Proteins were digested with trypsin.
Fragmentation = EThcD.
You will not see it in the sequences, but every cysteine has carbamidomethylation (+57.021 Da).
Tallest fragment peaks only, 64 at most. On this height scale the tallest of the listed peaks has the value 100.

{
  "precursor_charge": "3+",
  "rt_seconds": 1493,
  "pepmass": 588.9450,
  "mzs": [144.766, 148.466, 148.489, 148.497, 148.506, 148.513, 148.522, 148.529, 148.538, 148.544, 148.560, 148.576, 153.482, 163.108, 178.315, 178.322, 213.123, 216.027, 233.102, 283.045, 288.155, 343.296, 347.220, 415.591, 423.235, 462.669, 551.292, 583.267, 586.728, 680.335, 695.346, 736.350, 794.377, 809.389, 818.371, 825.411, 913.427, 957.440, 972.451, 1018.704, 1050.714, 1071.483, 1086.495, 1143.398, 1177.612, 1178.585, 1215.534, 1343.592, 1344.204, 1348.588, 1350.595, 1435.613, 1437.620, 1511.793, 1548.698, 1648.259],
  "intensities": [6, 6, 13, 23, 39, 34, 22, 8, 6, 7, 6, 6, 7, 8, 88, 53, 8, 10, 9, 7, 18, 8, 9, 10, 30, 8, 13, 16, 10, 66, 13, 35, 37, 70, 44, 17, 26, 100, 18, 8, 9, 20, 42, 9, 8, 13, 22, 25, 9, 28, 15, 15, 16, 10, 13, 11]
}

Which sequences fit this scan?
- YNKQENYNYNSLSK (high)

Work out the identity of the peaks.
mz,ion
288.155,SLS internal
423.235,c(3)
551.292,c(4)
583.267,parent-NH3³⁺
680.335,c(5)
695.346,z(6)
736.350,z(12)²⁺
794.377,c(6)
809.389,z(7)
818.371,c(13)²⁺
825.411,y(7)
957.440,c(7)
972.451,z(8)
1071.483,c(8)
1086.495,z(9)
1215.534,z(10)
1343.592,z(11)
1348.588,c(10)
1435.613,c(11)
1548.698,c(12)

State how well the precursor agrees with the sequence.
The theoretical m/z is 588.9444, which gives an error of +1.0 ppm.

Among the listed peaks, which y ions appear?
y7.